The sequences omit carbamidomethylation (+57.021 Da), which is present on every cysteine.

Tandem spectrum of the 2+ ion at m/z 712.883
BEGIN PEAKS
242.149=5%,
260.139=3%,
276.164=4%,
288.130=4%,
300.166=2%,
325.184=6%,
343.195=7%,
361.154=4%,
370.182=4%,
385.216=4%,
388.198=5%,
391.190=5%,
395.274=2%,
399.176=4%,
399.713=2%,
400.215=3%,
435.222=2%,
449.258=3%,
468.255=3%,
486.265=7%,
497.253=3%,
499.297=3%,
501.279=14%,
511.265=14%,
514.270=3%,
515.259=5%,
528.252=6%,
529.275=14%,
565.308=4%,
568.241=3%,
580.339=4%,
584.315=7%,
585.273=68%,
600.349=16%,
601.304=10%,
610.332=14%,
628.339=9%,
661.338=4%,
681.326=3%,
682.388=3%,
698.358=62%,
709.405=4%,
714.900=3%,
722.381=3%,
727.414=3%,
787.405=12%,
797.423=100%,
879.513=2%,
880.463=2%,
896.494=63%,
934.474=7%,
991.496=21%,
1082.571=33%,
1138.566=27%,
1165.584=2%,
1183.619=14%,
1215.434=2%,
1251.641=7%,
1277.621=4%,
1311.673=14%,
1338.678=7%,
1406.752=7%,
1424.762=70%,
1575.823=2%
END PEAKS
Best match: LGATWVVLGHSER
Reliability: confident
Matched intensity: 72% | Bonds covered: 9 of 12 | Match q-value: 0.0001 | Protein: Triosephosphate isomerase (Tpi1, P17751) | Species: Mus musculus | Cleavage: one end was not made by the enzyme
Interpreted peaks: y3 at 391.190, y4 at 528.252, y5 at 585.273, y6 at 698.358, y7 at 797.423, y8 at 896.494, y9 at 1082.571, y10 at 1183.619, y12 at 1311.673, b3 at 242.149, b4 at 343.195, b5 at 529.275, b6 at 628.339, b7 at 727.414, y5-NH3 at 568.241, y6-NH3 at 681.326, b4-H2O at 325.184, b5-H2O at 511.265, b6-H2O at 610.332, b7-H2O at 709.405, b9-H2O at 879.513, a5 at 501.279, a6 at 600.349, prec at 1424.762

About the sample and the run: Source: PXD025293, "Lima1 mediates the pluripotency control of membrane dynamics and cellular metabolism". Species: Mus musculus. Conditions of this sample: treatment: proximity-dependent biotinylation of Lima1 interactors; extract: anti-biotin antibody enrichment of biotinylated peptides. The protease used was trypsin. MS used: timsTOF Pro. Charge deconvolution was applied to those fragments whose charge was readable.